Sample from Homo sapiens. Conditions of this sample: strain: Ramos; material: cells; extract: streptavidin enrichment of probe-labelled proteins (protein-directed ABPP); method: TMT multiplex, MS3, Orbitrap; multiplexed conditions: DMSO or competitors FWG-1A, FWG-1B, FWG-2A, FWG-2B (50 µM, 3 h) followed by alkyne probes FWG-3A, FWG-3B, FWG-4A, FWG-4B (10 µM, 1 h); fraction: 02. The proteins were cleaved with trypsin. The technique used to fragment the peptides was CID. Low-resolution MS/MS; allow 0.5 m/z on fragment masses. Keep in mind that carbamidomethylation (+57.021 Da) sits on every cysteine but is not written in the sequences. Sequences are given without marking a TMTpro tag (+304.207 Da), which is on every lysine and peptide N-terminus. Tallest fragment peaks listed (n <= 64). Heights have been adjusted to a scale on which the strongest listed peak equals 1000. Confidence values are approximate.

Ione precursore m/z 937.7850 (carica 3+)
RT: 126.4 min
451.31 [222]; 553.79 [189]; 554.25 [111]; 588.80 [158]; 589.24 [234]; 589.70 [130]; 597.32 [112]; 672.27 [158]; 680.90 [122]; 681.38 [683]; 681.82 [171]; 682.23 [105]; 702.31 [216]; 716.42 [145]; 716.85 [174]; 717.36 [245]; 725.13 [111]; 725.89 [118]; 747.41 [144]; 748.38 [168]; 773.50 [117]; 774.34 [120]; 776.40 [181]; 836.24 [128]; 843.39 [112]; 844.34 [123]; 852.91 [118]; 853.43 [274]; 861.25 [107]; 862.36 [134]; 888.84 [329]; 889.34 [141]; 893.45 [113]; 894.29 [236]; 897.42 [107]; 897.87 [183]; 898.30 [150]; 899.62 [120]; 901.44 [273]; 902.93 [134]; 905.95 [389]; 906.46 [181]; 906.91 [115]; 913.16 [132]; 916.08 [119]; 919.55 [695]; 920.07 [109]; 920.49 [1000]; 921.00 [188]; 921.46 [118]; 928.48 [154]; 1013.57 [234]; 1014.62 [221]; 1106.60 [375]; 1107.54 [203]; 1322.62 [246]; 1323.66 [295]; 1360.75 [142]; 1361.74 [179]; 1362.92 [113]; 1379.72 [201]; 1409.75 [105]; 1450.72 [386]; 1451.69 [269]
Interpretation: TDDQENVSADAPSPAQEN[Deamidated]GEK
Match probability: 75%
Other contenders: TDDQENVSADAPSPAQ[Deamidated]ENGEK 5%
Same sequence; the site is what is uncertain.
Protein match: Nuclear prelamin A recognition factor (NARF, Q9UHQ1); Residues: 17-37
Peak annotations, assuming the first: y10^2 681.38; b11 1450.72; b7 1106.60; y14^2 853.43; b11 iso1 1451.69; y1 451.31; b7 iso1 1107.54; b10 1379.72; y10 1361.74; y11^2 or b11-18^2 716.85; b4-17 747.41; y15^2 902.93; y12^2 or b12^2 774.34; b11^2 725.89; b5 893.45; y10 iso1 1362.92